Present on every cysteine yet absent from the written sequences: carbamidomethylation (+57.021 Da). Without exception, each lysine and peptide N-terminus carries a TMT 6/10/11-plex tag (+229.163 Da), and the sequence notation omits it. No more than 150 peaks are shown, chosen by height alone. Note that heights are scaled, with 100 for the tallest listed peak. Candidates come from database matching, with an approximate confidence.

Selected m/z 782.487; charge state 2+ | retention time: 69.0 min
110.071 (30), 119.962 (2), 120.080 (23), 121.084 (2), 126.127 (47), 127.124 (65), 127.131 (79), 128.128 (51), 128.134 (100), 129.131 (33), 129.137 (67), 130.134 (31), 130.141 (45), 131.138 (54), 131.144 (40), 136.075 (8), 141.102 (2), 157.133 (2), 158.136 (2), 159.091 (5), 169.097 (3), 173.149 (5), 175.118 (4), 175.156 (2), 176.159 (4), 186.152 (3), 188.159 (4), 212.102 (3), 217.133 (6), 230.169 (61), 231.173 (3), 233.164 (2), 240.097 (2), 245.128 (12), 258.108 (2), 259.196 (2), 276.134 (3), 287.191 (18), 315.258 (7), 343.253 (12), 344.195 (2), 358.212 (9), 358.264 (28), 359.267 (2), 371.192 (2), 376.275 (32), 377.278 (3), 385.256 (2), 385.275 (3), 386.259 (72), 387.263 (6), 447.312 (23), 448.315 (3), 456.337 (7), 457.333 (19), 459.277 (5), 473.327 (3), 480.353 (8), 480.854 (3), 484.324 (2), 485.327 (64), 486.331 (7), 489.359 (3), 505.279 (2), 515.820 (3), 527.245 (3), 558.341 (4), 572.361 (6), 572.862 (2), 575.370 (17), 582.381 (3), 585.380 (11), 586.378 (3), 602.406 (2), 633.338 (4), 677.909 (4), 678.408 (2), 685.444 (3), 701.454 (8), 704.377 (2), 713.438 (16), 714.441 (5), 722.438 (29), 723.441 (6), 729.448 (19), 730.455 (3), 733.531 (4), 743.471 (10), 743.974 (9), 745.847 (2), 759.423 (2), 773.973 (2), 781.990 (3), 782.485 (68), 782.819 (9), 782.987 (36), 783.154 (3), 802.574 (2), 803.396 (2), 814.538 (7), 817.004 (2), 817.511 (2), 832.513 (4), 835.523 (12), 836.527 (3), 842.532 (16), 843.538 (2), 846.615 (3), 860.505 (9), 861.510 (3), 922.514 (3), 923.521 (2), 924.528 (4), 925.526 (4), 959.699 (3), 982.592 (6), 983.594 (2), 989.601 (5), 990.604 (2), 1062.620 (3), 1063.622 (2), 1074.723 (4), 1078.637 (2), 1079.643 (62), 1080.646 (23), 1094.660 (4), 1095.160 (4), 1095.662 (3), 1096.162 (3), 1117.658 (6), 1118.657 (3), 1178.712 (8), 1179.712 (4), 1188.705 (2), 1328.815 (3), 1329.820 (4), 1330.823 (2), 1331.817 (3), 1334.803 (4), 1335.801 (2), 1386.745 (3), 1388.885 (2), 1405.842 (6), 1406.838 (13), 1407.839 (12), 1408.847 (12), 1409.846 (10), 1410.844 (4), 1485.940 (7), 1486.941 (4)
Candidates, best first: {"GVVPFIFQAK": "high, 99%"}
PTMs: only the fixed ones
Bonds covered: 9 of 9
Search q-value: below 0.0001
Organism: Mus musculus
Fragment assignments:
| m/z | ion |
|---|---|
| 120.080 | Imm-F |
| 121.084 | Imm-F M+1 |
| 126.127 | reporter |
| 127.124 | reporter |
| 127.131 | reporter |
| 128.128 | reporter |
| 128.134 | reporter |
| 129.131 | reporter |
| 129.137 | reporter |
| 130.134 | reporter |
| 130.141 | reporter |
| 131.138 | reporter |
| 131.144 | reporter |
| 217.133 | int(PF-CO) |
| 230.169 | whole tag |
| 231.173 | whole tag M+1 |
| 245.128 | int(PF) |
| 259.196 | a1 |
| 276.134 | int(FQ) |
| 287.191 | b1 |
| 344.195 | int(VPF) |
| 358.212 | int(PFI) |
| 358.264 | a2 |
| 359.267 | a2 M+1 |
| 376.275 | y1 |
| 377.278 | y1 M+1 |
| 386.259 | b2 |
| 387.263 | b2 M+1 |
| 447.312 | y2 |
| 448.315 | y2 M+1 |
| 457.333 | a3 |
| 485.327 | b3 |
| 486.331 | b3 M+1 |
| 505.279 | int(PFIF) |
| 558.341 | y3-NH3 |
| 575.370 | y3 |
| 582.381 | b4 |
| 633.338 | int(PFIFQ) |
| 701.454 | a5 |
| 704.377 | int(PFIFQA) |
| 722.438 | y4 |
| 723.441 | y4 M+1 |
| 729.448 | b5 |
| 730.455 | b5 M+1 |
| 773.973 | p-NH3 2+ |
| 782.485 | p 2+ |
| 782.987 | p 2+ M+1 |
| 814.538 | a6 |
| 835.523 | y5 |
| 836.527 | y5 M+1 |
| 842.532 | b6 |
| 843.538 | b6 M+1 |
| 982.592 | y6 |
| 983.594 | y6 M+1 |
| 989.601 | b7 |
| 990.604 | b7 M+1 |
| 1062.620 | y7-NH3 |
| 1063.622 | y7-NH3 M+1 |
| 1079.643 | y7 |
| 1080.646 | y7 M+1 |
| 1117.658 | b8 |
| 1118.657 | b8 M+1 |
| 1178.712 | y8 |
| 1179.712 | y8 M+1 |
| 1188.705 | b9 |
Likely interfering peptide: ILEQFPGGSIDLLKK (3+), giving b2 456.337, b3 585.380, b4 713.438, y2 733.531, y3 846.615, b5 860.505, y4 959.699, y5 1074.723, b11 1386.745, y9 1388.885, y10 1485.940

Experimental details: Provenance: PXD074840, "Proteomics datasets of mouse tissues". The origin of the sample is Mus musculus. Experimental condition: strain: C57BL/6N; sex: male and female mixed in TMT set. Protein cleavage by trypsin. Note that the data were acquired on Orbitrap Exploris 240 with HCD fragmentation.